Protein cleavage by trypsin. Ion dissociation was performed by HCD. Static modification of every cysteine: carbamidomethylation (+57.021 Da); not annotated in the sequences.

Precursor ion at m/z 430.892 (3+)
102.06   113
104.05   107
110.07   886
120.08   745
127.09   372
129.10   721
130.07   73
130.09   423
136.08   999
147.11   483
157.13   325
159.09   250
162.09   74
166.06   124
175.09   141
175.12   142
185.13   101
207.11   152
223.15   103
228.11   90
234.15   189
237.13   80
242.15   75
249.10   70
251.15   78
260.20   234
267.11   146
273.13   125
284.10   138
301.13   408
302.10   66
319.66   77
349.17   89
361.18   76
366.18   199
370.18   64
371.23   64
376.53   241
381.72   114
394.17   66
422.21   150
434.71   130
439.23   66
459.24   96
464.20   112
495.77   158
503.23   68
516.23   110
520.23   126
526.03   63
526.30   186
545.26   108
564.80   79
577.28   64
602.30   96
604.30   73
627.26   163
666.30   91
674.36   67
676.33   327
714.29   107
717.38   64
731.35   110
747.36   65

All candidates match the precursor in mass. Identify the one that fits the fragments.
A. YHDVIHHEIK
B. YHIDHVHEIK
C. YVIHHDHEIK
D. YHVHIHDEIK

Selected: B, YHIDHVHEIK. The b and y ion matches total 6 for A, 9 for B, 4 for C and 5 for D.

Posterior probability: 99%
Annotated peaks:
147.11,y1
260.20,y2
526.30,y4
381.72,y6(2+)
439.23,y7(2+)
495.77,y8(2+)
376.53,y9(3+)
301.13,b2
666.30,b5
516.23,b8(2+)
129.10,y1-H2O
130.09,y1-NH3
371.23,y3-H2O
747.36,b6-H2O
273.13,a2
366.18,internal HID
503.23,internal HIDH
102.06,imm. E
110.07,imm. H
136.08,imm. Y